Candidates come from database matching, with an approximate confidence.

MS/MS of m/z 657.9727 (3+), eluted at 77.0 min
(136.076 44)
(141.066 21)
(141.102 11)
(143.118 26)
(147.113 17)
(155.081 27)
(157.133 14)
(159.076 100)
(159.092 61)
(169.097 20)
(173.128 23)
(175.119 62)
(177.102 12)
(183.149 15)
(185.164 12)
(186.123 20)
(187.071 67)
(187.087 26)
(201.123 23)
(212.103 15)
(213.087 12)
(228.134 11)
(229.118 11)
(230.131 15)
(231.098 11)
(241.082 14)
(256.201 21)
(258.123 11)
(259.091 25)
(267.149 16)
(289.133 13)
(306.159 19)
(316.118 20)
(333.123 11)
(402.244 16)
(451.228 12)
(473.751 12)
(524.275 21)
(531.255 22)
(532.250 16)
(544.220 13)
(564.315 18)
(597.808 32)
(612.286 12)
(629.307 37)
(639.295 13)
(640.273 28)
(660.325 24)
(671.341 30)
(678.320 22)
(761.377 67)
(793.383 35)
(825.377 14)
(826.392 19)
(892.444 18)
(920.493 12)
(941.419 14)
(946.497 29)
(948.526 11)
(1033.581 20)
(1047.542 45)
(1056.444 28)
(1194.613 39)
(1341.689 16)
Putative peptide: DAEEWFFTK[+57.0215]TEELNR
Assignment confidence: fairly confident, 90%
Mods: carbamidomethylation on K9
Elemental formula: C88H126N22O30
Monoisotopic mass: 1970.9010 Da
Mass error: -2.4 ppm
Explained intensity: 47%
Backbone bonds with an ion: 10 of 14
Protein match: Keratin, type I cytoskeletal 14 (KRT14, P02533)
Protein positions: 301-315
Species: Homo sapiens
Order not shown by the fragments: D1-A2, E4-W5, L13-N14
Peak labels: y1 175.119, y3 402.244, y5 660.325, y6 761.377, y7 946.497, y7++ 473.751, y8 1047.542, y8++ 524.275, y9 1194.613, y9++ 597.808, y10 1341.689, y10++ 671.341, b2 187.071, b3 316.118, a2 159.076, internal TE-H2O 213.087, internal LN 228.134, internal TE 231.098, internal EE-H2O 241.082, internal EE 259.091, Imm-W 159.092

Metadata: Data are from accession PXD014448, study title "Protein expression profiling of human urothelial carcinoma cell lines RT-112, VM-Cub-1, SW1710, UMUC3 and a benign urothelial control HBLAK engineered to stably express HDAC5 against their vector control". The sample originates from Homo sapiens. Cells lysed in urea/thiourea/CHAPS buffer, proteins stacked in acrylamide gel, in-gel trypsin digestion; label-free LC-MS on Ultimate 3000 RSLC with 2 h gradient and Q Exactive Plus, data-dependent top10; MaxQuant LFQ. The sample: strain: HBLAK; material: cultured cells; genotype: empty vector control; health: benign urothelial; medium: CnT-Prime epithelial culture medium. Digestion: trypsin. Note that fragmentation was by HCD.